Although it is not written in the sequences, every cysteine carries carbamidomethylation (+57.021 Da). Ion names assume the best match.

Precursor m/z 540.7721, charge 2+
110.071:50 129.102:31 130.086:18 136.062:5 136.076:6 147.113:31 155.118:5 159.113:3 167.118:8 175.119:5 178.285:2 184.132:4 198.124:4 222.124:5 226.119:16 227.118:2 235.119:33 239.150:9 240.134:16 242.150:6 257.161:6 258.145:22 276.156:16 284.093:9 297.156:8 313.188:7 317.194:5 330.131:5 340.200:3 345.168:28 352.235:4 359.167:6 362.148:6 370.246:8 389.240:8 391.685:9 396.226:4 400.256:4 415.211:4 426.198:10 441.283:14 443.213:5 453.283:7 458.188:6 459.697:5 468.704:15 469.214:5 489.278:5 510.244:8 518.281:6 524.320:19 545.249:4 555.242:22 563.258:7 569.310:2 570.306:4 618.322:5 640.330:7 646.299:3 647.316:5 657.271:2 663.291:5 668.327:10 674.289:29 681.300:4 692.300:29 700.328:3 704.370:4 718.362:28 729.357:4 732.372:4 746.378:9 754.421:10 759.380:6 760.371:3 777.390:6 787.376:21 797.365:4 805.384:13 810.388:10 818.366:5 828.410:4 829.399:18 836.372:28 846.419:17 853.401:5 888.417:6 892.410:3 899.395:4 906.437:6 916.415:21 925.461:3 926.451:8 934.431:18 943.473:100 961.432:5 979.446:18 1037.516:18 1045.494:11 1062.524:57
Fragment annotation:
ion	m/z
y(1)	147.113
y(2)	276.156
y(3)	389.240
y(4)	518.281
y(6)	718.362
y(7)	846.419
y(8)	943.473
b(2)	235.119
b(5)	563.258
b(6)	692.300
b(7)	805.384
b(8)	934.431
y(1)-H2O	129.102
y(1)-NH3	130.086
y(2)-H2O	258.145
y(7)-H2O	828.410
y(7)-NH3	829.399
y(8)-H2O	925.461
y(8)-NH3	926.451
b(3)-H2O	345.168
b(5)-H2O	545.249
b(6)-H2O	674.289
b(7)-H2O	787.376
b(8)-H2O	916.415
a(7)	777.390
a(8)	906.437
int(PQ-CO)	198.124
int(PQ)	226.119
int(PQA)	297.156
int(AEE)	330.131
int(PQAE)	426.198
int(AEEI)	443.213
int(QAEE)	458.188
int(PQAEE)	555.242
int(PQAEEI)	668.327
H immonium	110.071
Peptide call: HPQAEEIEK
Estimated probability: 0.99
PTMs: none
Share of listed intensity explained: 58%
Protein's organism: Mus musculus
Measured neutral mass: 1079.530 Da
Order taken from the database: A4-E5

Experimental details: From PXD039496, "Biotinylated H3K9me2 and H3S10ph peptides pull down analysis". The biological material was derived from Mus musculus. Experimental condition: strain: EGFP-SSC cell line; material: spermatogonial stem cell lysate; time: 48 h differentiation co-culture; extract: biotin-streptavidin peptide pull-down, on-bead digest. Protease: trypsin. Measured on Orbitrap Fusion Lumos. Fragment peaks have been charge-reduced to 1+ wherever their charge could be determined.